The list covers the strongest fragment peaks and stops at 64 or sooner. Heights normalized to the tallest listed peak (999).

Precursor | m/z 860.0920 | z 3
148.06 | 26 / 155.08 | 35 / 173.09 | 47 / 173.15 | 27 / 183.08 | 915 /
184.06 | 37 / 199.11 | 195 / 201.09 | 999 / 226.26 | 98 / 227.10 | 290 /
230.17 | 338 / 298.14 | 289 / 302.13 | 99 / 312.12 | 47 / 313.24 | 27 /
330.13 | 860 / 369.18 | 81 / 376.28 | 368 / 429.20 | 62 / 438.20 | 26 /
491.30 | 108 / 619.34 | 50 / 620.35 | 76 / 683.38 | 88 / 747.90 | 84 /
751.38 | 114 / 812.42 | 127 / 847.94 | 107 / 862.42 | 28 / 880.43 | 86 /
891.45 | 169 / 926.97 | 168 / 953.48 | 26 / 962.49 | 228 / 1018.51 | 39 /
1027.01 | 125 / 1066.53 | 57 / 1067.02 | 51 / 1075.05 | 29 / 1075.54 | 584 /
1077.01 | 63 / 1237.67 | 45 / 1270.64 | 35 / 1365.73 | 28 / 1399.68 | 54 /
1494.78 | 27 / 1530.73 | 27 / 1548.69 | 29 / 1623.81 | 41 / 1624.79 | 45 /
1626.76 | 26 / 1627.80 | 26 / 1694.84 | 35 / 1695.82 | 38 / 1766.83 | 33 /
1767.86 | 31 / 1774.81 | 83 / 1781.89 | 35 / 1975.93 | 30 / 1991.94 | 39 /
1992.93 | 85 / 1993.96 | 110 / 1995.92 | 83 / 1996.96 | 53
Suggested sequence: (+42.01)-SAEVPEAASAEEQK(+229.16)EMEDK(+229.16)
How sure: 99%
Lower-ranked matches: n/a
Modifications: acetylation on the N-terminus, a TMT 6/10/11-plex tag on K14 and a TMT 6/10/11-plex tag on K19 | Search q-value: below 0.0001 | Neutral mass: 2577.254 Da
Identified fragments: [(173.09, "a2"), (183.08, "b2-18"), (199.11, "internal PE-28"), (201.09, "b2"), (227.10, "internal PE"), (230.17, "intact tag"), (298.14, "internal PEA"), (302.13, "a3"), (312.12, "b3-18"), (330.13, "b3"), (369.18, "internal PEAA"), (376.28, "y1"), (429.20, "b4"), (491.30, "y2"), (619.34, "y6^2"), (620.35, "y3"), (683.38, "y7^2"), (747.90, "y8^2"), (751.38, "y4"), (812.42, "y9^2"), (847.94, "y10^2"), (862.42, "y5-18"), (880.43, "y5"), (891.45, "y11^2"), (926.97, "y12^2"), (953.48, "y13-18^2"), (962.49, "y13^2"), (1018.51, "y14-17^2"), (1027.01, "y14^2"), (1066.53, "y15-18^2"), (1067.02, "y15-17^2"), (1075.54, "y15^2"), (1237.67, "y6"), (1365.73, "y7"), (1494.78, "y8"), (1623.81, "y9"), (1694.84, "y10"), (1781.89, "y11")]

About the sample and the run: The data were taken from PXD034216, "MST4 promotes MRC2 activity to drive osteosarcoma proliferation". Species of origin: Homo sapiens. Recorded for this sample: strain: SaOS-2; material: osteosarcoma cells; tmt mix: MST4 overexpression and empty vector control, three replicates each. Cleavage enzyme: trypsin. Instrument = Orbitrap Fusion; fragmentation = HCD.